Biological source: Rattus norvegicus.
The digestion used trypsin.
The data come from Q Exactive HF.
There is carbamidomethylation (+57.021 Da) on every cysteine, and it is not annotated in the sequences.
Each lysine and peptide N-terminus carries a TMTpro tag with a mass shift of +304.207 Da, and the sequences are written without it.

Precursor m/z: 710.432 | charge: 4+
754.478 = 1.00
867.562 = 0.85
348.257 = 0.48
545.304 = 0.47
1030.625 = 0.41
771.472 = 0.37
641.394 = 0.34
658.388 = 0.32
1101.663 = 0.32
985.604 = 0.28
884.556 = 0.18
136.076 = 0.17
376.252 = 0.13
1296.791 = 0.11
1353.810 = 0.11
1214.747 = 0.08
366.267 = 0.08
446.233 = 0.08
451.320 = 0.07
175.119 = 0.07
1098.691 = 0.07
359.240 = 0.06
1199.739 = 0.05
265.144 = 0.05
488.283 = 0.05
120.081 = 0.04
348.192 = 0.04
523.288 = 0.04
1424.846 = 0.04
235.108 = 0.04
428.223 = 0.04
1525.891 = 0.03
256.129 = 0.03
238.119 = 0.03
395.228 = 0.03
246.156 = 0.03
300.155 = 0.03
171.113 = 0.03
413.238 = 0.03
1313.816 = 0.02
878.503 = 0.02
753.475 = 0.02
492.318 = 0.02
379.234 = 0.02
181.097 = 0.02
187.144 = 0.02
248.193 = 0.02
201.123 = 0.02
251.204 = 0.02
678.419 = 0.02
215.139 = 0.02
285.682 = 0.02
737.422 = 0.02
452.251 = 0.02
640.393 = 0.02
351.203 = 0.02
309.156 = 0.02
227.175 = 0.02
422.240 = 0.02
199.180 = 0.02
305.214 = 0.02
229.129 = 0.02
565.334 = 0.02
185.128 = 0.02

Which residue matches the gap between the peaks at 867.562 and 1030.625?
The two peaks differ by 163.063; this matches tyrosine (Y), residue mass 163.063.

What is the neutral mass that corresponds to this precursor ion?
2837.699 Da, where the mass equals 4 times (m/z − 1.00728).

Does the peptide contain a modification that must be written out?
Negative.

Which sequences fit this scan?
{"APPALIYALVTAGPTLTILLGELAR": "99%"}

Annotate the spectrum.
y1 at 175.12; y2 at 246.16; y3 at 359.24; y4 at 488.28; y5 at 545.30; y6 at 658.39; y7 at 771.47; y8 at 884.56; y9 at 985.60; y10 at 1098.69; y11 at 1199.74; y12 at 1296.79; y13 at 1353.81; y14 at 1424.85; y15 at 1525.89; b1 at 376.25; b4 at 641.39; b5 at 754.48; b6 at 867.56; b7 at 1030.63; b8 at 1101.66; b9 at 1214.75; b10 at 1313.82; y2-NH3 at 229.13; a1 at 348.26; int(LG) at 171.11; int(AL) at 185.13; int(TL-CO) at 187.14; int(LI-CO) at 199.18; int(VT) at 201.12; int(TL) at 215.14; int(LI) at 227.18; int(YA) at 235.11; int(GPT-H2O) at 238.12; int(GPT) at 256.13; int(LGE) at 300.16; int(IYA) at 348.19; int(PPAL) at 379.23; int(PTLT) at 413.24; int(PPALI) at 492.32; imm. Y at 136.08; whole tag at 305.21

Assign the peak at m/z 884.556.
m/z: 884.556 | Ion: y8 | Description: the last 8 residues (ILLGELAR), charge 1+

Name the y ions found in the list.
y1, y2, y3, y4, y5, y6, y7, y8, y9, y10, y11, y12, y13, y14 and y15.

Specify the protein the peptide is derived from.
Phospholipid phosphatase-related protein type 2 (Plppr2, Q6W5G4), residues 69 to 93.

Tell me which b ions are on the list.
b1, b4, b5, b6, b7, b8, b9 and b10.